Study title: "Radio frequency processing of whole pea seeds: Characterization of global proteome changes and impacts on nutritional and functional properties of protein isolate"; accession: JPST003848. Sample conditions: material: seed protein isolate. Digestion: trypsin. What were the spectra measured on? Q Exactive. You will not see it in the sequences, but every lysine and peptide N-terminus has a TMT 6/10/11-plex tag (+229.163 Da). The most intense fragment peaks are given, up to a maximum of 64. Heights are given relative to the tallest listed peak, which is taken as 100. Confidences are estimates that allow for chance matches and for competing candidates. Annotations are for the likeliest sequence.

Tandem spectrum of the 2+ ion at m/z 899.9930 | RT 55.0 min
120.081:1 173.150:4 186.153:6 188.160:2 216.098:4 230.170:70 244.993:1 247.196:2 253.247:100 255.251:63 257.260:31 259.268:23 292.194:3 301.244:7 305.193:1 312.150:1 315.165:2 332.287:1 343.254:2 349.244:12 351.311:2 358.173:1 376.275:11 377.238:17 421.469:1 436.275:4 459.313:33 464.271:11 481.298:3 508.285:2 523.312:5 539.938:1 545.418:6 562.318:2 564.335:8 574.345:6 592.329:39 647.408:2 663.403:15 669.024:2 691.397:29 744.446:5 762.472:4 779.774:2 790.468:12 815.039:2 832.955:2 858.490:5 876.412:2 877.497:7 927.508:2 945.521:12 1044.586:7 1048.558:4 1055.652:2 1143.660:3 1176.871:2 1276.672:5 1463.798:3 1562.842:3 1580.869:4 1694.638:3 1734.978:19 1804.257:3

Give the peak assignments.
| m/z | ion |
|---|---|
| 120.081 | immonium F |
| 230.170 | cleaved tag |
| 315.165 | int SQV |
| 349.244 | a1 |
| 358.173 | int VSNG |
| 376.275 | y1 |
| 377.238 | b1 |
| 436.275 | a2 |
| 459.313 | y2-64 |
| 464.271 | b2 |
| 523.312 | y2 |
| 564.335 | a3 |
| 592.329 | b3 |
| 663.403 | a4 |
| 691.397 | b4 |
| 744.446 | y5-64 |
| 762.472 | a5 |
| 790.468 | b5 |
| 858.490 | y6-64 |
| 877.497 | b6 |
| 945.521 | y7-64 |
| 1044.586 | y8-64 |
| 1048.558 | b8 |
| 1143.660 | y9-64 |
| 1276.672 | b10 |

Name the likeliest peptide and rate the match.
FSQVVSNGLDM(+15.99)K 99%

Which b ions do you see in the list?
b1, b2, b3, b4, b5, b6, b8 and b10.